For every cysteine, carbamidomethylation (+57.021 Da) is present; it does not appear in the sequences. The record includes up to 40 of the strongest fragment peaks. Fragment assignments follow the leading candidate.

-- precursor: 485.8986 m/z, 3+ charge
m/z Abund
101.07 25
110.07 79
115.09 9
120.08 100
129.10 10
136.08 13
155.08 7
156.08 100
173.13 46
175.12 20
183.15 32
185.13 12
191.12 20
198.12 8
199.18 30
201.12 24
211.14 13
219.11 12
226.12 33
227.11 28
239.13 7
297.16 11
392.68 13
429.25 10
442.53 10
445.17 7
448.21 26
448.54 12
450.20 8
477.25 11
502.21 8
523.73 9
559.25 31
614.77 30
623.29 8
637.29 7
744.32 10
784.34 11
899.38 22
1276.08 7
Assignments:
ion	m/z
immonium F	120.08
y1	156.08
immonium H	110.07
internal PQ	226.12
a2	183.15
y9 2+	559.25
y10-NH3 2+	614.77
y2	227.11
y11 3+	448.21
immonium Q	101.07
y7	899.38
internal AF-CO	191.12
y6 2+	392.68
b2	211.14
internal AF	219.11
internal LA	185.13
y4	477.25
internal PQA	297.16
y6	784.34
y8 2+	523.73
y7 2+	450.20
internal PQ-CO	198.12
y10 2+	623.29
y5	637.29
y4 2+	239.13
Best candidate: LPQAFDFCHLAH
Reliability: 99%
Modifications: only the fixed ones
Theoretical neutral mass: 1454.6765 Da
Bonds covered: 10 of 11
Precursor neutral mass: 1454.674 Da

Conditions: The material is from Homo sapiens. Conditions of this sample: material: formalin-fixed paraffin-embedded tumor tissue; clinical group: diffuse large B-cell lymphoma; mixed: patient tumor and super-SILAC cell line standard; extract: tryptic peptides, strong anion exchange fractionation. The spectra were recorded with HCD fragmentation.